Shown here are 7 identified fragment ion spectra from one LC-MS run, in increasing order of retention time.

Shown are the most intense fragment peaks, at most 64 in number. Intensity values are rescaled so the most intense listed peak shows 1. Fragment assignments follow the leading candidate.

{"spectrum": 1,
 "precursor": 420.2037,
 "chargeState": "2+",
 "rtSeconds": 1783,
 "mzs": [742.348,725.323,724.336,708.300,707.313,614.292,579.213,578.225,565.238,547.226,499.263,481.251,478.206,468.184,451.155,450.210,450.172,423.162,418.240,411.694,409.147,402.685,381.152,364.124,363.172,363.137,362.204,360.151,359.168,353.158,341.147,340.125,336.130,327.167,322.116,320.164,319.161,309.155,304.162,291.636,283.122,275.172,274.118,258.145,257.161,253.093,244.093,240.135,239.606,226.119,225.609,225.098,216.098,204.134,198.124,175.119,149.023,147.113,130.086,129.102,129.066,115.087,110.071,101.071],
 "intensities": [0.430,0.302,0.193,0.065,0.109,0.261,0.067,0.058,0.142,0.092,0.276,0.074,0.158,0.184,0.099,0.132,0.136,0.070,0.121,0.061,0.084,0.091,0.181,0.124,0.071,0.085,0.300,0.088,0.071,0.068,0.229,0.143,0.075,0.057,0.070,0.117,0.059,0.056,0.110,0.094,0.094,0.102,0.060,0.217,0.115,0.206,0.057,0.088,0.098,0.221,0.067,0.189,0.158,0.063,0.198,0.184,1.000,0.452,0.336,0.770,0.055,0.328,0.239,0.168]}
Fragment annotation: 147.113 (y1), 275.172 (y2), 362.204 (y3), 499.263 (y4), 614.292 (y5), 742.348 (y6), 226.119 (b2), 341.147 (b3), 478.206 (b4), 239.606 (b4^2), 565.238 (b5), 283.122 (b5^2), 129.102 (y1-H2O), 130.086 (y1-NH3), 257.161 (y2-H2O), 258.145 (y2-NH3), 481.251 (y4-H2O), 724.336 (y6-H2O), 725.323 (y6-NH3), 547.226 (b5-H2O), 274.118 (b5-H2O^2), 198.124 (a2), 450.210 (a4), 411.694 (precursor-NH3^2), 216.098 (internal SQ), 225.098 (internal HS), 244.093 (internal QD), 253.093 (internal DH), 322.116 (internal DHS-H2O), 340.125 (internal DHS), 353.158 (internal HSQ), 381.152 (internal QDH), 468.184 (internal QDHS), 101.071 (Imm-Q), 110.071 (Imm-H)
Ranking:
#1 PQDHSQK, 99%
Calculated mass: 838.3933 Da; Neutral mass: 838.393 Da; Order taken from the database: none

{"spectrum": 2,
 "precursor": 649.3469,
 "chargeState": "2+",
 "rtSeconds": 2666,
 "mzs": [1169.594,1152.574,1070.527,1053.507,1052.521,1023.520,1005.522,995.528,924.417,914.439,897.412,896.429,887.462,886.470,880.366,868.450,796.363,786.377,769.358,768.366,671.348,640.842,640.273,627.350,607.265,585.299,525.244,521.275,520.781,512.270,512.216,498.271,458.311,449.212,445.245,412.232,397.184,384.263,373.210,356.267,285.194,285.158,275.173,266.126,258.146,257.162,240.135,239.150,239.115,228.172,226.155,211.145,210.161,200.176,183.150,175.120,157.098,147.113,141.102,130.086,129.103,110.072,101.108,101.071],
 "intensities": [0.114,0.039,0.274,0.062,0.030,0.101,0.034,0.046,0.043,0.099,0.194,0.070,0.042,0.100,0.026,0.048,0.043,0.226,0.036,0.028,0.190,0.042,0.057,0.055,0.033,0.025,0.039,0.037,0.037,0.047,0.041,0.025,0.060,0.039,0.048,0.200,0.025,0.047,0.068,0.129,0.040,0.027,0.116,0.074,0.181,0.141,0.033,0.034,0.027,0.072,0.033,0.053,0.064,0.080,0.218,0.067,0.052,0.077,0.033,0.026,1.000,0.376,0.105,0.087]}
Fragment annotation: 147.113 (y1), 275.173 (y2), 412.232 (y3), 671.348 (y6), 786.377 (y7), 914.439 (y8), 1070.527 (y10), 1169.594 (y11), 585.299 (y11^2), 228.172 (b2), 285.194 (b3), 384.263 (b4), 627.350 (b6), 886.470 (b9), 1023.520 (b10), 512.270 (b10^2), 129.103 (y1-H2O), 130.086 (y1-NH3), 257.162 (y2-H2O), 258.146 (y2-NH3), 768.366 (y7-H2O), 769.358 (y7-NH3), 896.429 (y8-H2O), 897.412 (y8-NH3), 449.212 (y8-NH3^2), 1052.521 (y10-H2O), 1053.507 (y10-NH3), 1152.574 (y11-NH3), 210.161 (b2-H2O), 211.145 (b2-NH3), 868.450 (b9-H2O), 1005.522 (b10-H2O), 101.108 (a1), 200.176 (a2), 356.267 (a4), 995.528 (a10), 640.842 (precursor-NH3^2), 157.098 (internal VG), 239.115 (internal TH), 266.126 (internal HQ), 285.158 (internal GVQ), 397.184 (internal GTTH), 101.071 (Imm-Q), 110.072 (Imm-H)
Ranking:
#1 KVGVQN[Deamidated]GTTHQK, 99%
Calculated mass: 1296.6786 Da; Neutral mass: 1296.679 Da; Order taken from the database: G7-T9

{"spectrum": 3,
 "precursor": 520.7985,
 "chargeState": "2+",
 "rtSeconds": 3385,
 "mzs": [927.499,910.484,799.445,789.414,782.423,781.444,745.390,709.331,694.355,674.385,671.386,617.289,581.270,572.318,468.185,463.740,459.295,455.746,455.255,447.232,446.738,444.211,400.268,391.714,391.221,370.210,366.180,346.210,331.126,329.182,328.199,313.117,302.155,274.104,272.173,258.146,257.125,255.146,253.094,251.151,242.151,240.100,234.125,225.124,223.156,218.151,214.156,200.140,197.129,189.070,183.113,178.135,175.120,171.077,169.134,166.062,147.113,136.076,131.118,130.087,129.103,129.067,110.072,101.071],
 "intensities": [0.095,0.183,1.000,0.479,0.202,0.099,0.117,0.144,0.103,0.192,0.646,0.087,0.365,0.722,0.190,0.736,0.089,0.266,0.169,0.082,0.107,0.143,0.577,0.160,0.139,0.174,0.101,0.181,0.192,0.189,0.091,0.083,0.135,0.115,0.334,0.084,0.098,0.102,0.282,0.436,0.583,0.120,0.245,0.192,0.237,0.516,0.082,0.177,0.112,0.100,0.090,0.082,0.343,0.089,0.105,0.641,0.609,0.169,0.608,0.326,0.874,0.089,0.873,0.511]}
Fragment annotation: 175.120 (y1), 272.173 (y2), 400.268 (y3), 572.318 (y5), 671.386 (y6), 799.445 (y7), 927.499 (y8), 242.151 (b2), 370.210 (b3), 255.146 (y2-NH3), 782.423 (y7-NH3), 391.221 (y7-H2O^2), 391.714 (y7-NH3^2), 910.484 (y8-NH3), 455.255 (y8-H2O^2), 455.746 (y8-NH3^2), 225.124 (b2-NH3), 214.156 (a2), 101.071 (Imm-Q)
Ranking:
#1 LQQVGDKPR, 99%
Calculated mass: 1039.5774 Da; Neutral mass: 1039.582 Da; Order taken from the database: G5-D6

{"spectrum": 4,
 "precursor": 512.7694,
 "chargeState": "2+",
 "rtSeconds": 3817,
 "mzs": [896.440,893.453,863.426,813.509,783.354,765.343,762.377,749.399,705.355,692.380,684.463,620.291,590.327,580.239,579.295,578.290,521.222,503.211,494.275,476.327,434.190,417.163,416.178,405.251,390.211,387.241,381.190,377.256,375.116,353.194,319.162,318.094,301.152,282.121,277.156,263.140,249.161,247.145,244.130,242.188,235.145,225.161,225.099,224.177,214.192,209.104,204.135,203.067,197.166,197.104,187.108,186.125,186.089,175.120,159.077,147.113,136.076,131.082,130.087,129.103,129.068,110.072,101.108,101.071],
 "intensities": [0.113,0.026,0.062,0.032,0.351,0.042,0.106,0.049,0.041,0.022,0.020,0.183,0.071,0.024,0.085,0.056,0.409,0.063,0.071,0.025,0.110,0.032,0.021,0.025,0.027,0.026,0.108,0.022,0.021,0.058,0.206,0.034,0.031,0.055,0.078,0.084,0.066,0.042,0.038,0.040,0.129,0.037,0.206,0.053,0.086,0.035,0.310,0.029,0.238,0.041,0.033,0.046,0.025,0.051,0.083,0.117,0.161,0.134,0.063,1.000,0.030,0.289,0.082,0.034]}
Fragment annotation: 147.113 (y1), 204.135 (y2), 319.162 (y3), 434.190 (y4), 521.222 (y5), 620.291 (y6), 783.354 (y7), 896.440 (y8), 242.188 (b2), 405.251 (b3), 129.103 (y1-H2O), 130.087 (y1-NH3), 186.125 (y2-H2O), 187.108 (y2-NH3), 301.152 (y3-H2O), 416.178 (y4-H2O), 417.163 (y4-NH3), 503.211 (y5-H2O), 765.343 (y7-H2O), 224.177 (b2-H2O), 225.161 (b2-NH3), 387.241 (b3-H2O), 101.108 (a1), 214.192 (a2), 377.256 (a3), 203.067 (internal SD), 235.145 (internal YV-CO), 249.161 (internal IY-CO), 263.140 (internal YV), 277.156 (internal IY), 318.094 (internal SDD), 375.116 (internal SDDG), 136.076 (Imm-Y)
Ranking:
#1 KIYVSDDGK, 99%
Calculated mass: 1023.5237 Da; Neutral mass: 1023.524 Da; Specificity: one end was not made by the enzyme; Order taken from the database: none

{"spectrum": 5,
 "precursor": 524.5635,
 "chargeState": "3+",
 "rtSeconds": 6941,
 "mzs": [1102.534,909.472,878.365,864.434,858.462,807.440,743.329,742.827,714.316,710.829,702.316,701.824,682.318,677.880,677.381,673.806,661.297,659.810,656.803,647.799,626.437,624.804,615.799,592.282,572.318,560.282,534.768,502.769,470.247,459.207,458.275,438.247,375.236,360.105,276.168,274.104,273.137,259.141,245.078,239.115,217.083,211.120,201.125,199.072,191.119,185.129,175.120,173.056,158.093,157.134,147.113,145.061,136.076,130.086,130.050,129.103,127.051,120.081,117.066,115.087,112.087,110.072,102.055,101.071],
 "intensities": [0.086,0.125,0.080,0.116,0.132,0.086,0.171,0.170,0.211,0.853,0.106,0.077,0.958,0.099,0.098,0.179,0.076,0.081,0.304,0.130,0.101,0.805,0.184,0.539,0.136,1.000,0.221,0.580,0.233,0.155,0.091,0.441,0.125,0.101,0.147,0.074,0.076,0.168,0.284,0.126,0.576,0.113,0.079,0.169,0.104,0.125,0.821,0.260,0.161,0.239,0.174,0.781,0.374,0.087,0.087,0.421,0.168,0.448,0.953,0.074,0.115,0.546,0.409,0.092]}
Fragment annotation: 175.120 (y1), 276.168 (y2), 375.236 (y3), 470.247 (y7^2), 534.768 (y8^2), 592.282 (y9^2), 656.803 (y10^2), 714.316 (y11^2), 742.827 (y12^2), 145.061 (b2), 158.093 (y1-NH3), 259.141 (y2-NH3), 458.275 (y4-CH4SO), 572.318 (y5-CH4SO), 438.247 (y7-CH4SO^2), 502.769 (y8-CH4SO^2), 560.282 (y9-CH4SO^2), 624.804 (y10-CH4SO^2), 647.799 (y10-H2O^2), 682.318 (y11-CH4SO^2), 710.829 (y12-CH4SO^2), 127.051 (b2-H2O), 117.066 (a2), 360.105 (internal N[Deamidated]ED), 102.055 (Imm-E), 112.087 (Imm-R-NH3), 120.081 (Imm-F), 743.329 (y12^2 M+1)
Ranking:
#1 SGN[Deamidated]EDEFRNM[Oxidation]VTR, 99%
Calculated mass: 1570.6682 Da; Neutral mass: 1570.669 Da; Order taken from the database: F7-M10

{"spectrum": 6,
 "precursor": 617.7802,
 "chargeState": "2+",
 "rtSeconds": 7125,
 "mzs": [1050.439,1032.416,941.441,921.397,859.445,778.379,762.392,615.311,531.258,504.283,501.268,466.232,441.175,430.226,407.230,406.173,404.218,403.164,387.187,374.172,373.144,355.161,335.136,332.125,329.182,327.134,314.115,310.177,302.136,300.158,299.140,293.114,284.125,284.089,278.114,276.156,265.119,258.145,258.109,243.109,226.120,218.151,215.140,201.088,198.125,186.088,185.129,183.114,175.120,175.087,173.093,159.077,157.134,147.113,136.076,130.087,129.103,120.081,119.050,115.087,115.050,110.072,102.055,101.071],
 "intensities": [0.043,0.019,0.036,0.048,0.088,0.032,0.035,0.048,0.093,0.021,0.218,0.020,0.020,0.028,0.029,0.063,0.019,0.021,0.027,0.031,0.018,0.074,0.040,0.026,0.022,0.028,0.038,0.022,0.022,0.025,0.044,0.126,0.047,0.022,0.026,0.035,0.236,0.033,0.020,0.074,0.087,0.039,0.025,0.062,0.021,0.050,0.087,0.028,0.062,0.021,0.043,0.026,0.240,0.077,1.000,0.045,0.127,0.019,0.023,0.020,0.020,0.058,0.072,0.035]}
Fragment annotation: 147.113 (y1), 276.156 (y2), 404.218 (y3), 501.268 (y4), 615.311 (y5), 778.379 (y6), 941.441 (y7), 293.114 (b2), 129.103 (y1-H2O), 130.087 (y1-NH3), 258.145 (y2-H2O), 387.187 (y3-NH3), 265.119 (a2), 198.125 (internal PQ-CO), 226.120 (internal PQ), 258.109 (internal QE), 278.114 (internal YN), 299.140 (internal YY-CO), 327.134 (internal YY), 355.161 (internal PQE), 441.175 (internal YYN), 101.071 (Imm-Q), 102.055 (Imm-E), 136.076 (Imm-Y)
Ranking:
#1 YEYYNPQEK selected as M+1, 99%
Calculated mass: 1232.5350 Da; Neutral mass: 1233.546 Da (M+1 peak); Order taken from the database: Y1-E2

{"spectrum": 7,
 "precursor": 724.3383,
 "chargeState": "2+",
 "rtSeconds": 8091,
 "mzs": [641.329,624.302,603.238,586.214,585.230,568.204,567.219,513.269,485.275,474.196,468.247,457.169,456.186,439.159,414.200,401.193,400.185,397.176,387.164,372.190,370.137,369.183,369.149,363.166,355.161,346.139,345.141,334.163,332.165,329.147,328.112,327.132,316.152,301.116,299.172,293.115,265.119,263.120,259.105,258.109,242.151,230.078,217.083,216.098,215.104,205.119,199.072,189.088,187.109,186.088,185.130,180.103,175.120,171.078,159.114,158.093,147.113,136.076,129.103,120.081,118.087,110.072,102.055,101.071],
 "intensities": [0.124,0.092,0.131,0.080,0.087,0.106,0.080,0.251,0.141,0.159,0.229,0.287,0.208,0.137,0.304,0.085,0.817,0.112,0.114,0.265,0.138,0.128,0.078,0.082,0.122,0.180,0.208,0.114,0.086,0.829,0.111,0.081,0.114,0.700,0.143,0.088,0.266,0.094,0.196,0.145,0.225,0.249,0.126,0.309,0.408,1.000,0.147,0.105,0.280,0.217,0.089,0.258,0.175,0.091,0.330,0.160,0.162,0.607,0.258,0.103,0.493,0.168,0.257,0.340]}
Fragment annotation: 118.087 (y1), 205.119 (y2), 334.163 (y3), 215.104 (b2), 329.147 (b3), 400.185 (b4), 513.269 (b5), 641.329 (b6), 316.152 (y3-H2O), 624.302 (b6-NH3), 187.109 (a2), 372.190 (a4), 485.275 (a5), 259.105 (internal SGN), 299.172 (internal NAL), 301.116 (internal DNA), 327.132 (internal SQE-H2O), 345.141 (internal SQE), 346.139 (internal SGNS), 387.164 (internal QSGN), 414.200 (internal DNAL), 101.071 (Imm-Q), 102.055 (Imm-E)
Ranking:
#1 VDNALQSGNSQESV, 99%
Calculated mass: 1446.6587 Da; Neutral mass: 1446.662 Da; Specificity: one end was not made by the enzyme; Order taken from the database: V1-D2, S7-Q11

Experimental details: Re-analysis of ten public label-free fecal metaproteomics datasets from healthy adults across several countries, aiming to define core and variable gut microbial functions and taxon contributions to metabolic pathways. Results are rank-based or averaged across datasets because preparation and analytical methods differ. Sample conditions: organism: human gut metagenome; material: feces; clinical group: healthy. enzyme=trypsin. Instrument: orbitrap, HCD.